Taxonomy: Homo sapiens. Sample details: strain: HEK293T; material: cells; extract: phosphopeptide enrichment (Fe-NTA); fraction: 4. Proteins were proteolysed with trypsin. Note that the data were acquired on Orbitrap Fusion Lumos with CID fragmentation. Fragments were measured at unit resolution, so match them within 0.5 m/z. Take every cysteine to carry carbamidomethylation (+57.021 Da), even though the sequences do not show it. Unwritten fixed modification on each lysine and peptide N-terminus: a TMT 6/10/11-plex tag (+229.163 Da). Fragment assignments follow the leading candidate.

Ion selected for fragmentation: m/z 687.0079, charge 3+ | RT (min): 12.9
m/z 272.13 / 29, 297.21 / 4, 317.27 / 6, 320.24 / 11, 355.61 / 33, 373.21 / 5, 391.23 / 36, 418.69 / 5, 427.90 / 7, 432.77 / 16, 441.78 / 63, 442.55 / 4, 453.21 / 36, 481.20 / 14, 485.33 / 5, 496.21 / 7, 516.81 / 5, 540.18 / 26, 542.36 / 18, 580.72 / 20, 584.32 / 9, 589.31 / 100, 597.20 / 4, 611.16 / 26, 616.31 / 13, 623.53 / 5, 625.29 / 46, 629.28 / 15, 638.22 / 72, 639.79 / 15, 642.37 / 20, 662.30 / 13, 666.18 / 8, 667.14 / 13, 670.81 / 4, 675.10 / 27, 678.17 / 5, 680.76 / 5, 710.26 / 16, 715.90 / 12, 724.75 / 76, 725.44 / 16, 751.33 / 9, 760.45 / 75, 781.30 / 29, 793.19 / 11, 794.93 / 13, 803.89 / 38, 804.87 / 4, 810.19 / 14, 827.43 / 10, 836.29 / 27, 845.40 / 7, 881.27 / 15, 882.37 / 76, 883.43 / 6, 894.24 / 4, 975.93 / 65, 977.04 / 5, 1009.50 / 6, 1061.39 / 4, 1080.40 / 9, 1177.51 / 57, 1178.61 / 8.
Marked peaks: 272.13: y2 +PR, 453.21: y3 +T[Phospho], 540.18: y4 +S, 611.16: y5 +A, 810.19: y7 +QA, 881.27: y8 +A, 1009.50: y9 +Q, 1080.40: y10 +A, 1177.51: y11 +P, 589.31: y11++, 639.79: y12++ +T, 675.10: y13++ +A, 317.27: b1 +S, 485.33: b3 +PA, 542.36: b4 +G, 781.30: b7 +PAA, 391.23: b7++, 882.37: b8 +T, 625.29: b12++, 724.75: b14++ +QA, 760.45: b15++ +A, 803.89: b16++ +S, 584.32: y6-H3PO4, 793.19: y7-NH3, 496.21: y9-H2O++, 481.20: b9-H2O++, 516.81: b10-H2O++, 616.31: b12-H2O++, 715.90: b14-H2O++, 794.93: b16-H2O++, 845.40: b17-H3PO4++, 710.26: b6 or y15-H3PO4++, 883.43: b8 M+1
ID: SPAGPAATPAQAQAAST[Phospho]PR [55%]; else SPAGPAATPAQAQAAS[Phospho]TPR [40%]
Protein match: Treacle protein (TCOF1, Q13428); Location: 967-985